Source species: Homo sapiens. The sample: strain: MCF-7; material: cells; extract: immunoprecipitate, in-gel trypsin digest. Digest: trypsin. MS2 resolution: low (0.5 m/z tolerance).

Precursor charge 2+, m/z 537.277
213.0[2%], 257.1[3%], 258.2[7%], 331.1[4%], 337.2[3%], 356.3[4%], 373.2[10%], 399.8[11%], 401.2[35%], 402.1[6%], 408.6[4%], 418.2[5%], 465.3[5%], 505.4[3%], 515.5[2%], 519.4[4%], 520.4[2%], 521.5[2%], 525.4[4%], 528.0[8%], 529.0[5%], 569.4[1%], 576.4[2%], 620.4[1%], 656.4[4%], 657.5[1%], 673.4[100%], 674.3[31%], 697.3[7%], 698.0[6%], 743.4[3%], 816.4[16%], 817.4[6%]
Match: SGLE(+14.02)PASSPSK (good)
Modifications: methylation on E4 | Elemental formula: C45H76N12O18 | Matched intensity: 81% | Protein: Nuclear receptor corepressor 2 (NCOR2, Q9Y618) | Species: Homo sapiens
Ions assigned: 258.2 (b(3)); 331.1 (y(3)); 337.2 (y(7)(2+)); 373.2 (a(4)); 399.8 (y(8)-H2O(2+)); 401.2 (b(4)); 402.1 (b(4) M+1); 418.2 (y(4)); 465.3 (y(9)(2+)); 505.4 (y(5)); 569.4 (b(6)); 576.4 (y(6)); 673.4 (y(7)); 674.3 (y(7) M+1); 743.4 (b(8)); 816.4 (y(8)); 817.4 (y(8) M+1)